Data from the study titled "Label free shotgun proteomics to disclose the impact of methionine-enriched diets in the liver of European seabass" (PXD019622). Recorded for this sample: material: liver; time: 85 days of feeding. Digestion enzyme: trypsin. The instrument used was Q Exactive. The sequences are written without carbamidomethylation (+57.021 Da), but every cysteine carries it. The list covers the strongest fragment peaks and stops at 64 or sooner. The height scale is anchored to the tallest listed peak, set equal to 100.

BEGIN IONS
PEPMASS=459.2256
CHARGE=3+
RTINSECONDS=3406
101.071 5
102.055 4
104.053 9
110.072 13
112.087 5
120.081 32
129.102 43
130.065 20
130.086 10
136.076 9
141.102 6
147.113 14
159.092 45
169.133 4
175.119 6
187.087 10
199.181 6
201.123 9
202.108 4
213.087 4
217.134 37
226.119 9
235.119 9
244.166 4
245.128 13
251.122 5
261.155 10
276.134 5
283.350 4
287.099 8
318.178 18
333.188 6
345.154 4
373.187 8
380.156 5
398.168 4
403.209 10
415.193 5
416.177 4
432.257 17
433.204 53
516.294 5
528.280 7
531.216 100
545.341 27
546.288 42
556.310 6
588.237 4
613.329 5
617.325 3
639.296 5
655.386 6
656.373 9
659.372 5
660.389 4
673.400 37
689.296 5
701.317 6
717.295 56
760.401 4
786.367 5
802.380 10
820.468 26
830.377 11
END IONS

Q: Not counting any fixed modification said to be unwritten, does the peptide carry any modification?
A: The answer is yes: deamidation on N9.

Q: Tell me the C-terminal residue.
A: It is lysine (K).

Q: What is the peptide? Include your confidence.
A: {"RDGSDWILN[Deamidated]GNK": "99%"}

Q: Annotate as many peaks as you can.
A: 112.087 imm(R-17), 129.102 y1-18, 130.086 y1-17, 147.113 y1, 159.092 imm(W), 261.155 y2, 287.099 int N[Deamidated]GN, 318.178 y3, 415.193 y4-18, 416.177 y4-17, 433.204 y4, 528.280 int DWIL, 531.216 b5, 546.288 y5, 659.372 y6, 689.296 a6, 717.295 b6, 802.380 a7, 830.377 b7

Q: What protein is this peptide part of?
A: Long-chain specific acyl-CoA dehydrogenase, mitochondrial (acadl, A0A8C4IX49), residues 224 to 235.

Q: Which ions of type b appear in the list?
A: b5, b6 and b7.